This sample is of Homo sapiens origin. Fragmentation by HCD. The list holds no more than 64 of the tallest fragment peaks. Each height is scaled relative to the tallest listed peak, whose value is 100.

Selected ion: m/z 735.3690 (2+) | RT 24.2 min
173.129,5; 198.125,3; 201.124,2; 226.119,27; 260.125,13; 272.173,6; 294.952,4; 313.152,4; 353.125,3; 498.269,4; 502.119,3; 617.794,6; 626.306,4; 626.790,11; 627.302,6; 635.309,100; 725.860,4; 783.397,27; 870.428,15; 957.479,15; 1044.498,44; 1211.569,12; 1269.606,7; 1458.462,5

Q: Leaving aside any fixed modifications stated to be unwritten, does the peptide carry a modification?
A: No modification to report.

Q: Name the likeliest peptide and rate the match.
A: SIPQSSSPTSPEPR 0.99

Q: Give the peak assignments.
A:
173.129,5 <a2>; 198.125,3 <int(PQ-CO)>; 201.124,2 <b2>; 226.119,27 <int(PQ)>; 260.125,13 <unknown>; 272.173,6 <y2>; 294.952,4 <unknown>; 313.152,4 <int(PQS)>; 353.125,3 <unknown>; 498.269,4 <y4>; 502.119,3 <unknown>; 617.794,6 <unknown>; 626.306,4 <y12-H2O++>; 626.790,11 <y12-NH3++>; 627.302,6 <unknown>; 635.309,100 <y12++>; 725.860,4 <unknown>; 783.397,27 <y7>; 870.428,15 <y8>; 957.479,15 <unknown>; 1044.498,44 <y10>; 1211.569,12 <unknown>; 1269.606,7 <y12>; 1458.462,5 <unknown>